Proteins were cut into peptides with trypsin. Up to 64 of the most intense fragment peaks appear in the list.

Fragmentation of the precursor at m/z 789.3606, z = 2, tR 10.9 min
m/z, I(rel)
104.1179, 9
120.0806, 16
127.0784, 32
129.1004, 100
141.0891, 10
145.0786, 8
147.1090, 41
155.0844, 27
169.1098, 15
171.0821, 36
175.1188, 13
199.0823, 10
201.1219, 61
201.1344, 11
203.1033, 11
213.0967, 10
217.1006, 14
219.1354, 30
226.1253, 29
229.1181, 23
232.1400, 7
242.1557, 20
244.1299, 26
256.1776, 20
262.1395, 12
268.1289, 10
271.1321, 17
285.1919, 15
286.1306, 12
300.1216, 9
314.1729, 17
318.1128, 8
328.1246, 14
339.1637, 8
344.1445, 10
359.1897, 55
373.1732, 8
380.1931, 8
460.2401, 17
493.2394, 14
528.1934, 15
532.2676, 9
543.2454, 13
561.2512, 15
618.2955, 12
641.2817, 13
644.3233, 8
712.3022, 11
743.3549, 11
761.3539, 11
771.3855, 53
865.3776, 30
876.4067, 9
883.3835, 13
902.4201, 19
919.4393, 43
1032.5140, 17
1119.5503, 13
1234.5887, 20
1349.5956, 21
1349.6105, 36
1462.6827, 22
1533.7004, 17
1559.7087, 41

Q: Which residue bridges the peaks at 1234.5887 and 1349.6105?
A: A difference of 115.0218 is observed; it matches aspartate (D), residue mass 115.0269.

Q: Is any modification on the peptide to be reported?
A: Negative.

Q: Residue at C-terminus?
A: Lysine (K).

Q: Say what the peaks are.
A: y2 +DK = 262.1395 | y3 +P = 359.1897 | y4 +T = 460.2401 | y8 = 919.4393 | y9 +I = 1032.5140 | y10 +S = 1119.5503 | y11 +D = 1234.5887 | y12 +D = 1349.6105 | y13 +L = 1462.6827 | b2 +DL = 229.1181 | b3 +D = 344.1445 | b8 = 902.4201 | y2-H2O = 244.1299 | b5-H2O = 528.1934 | b6-H2O = 641.2817 | a2 = 201.1219

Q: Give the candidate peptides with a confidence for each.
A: DLDDSIKDSETPDK, probability 0.99

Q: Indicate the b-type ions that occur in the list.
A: b2, b3 and b8.

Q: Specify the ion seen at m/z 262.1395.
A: m/z: 262.1395 | Ion: y2 | Description: the last 2 residues (DK), charge 1+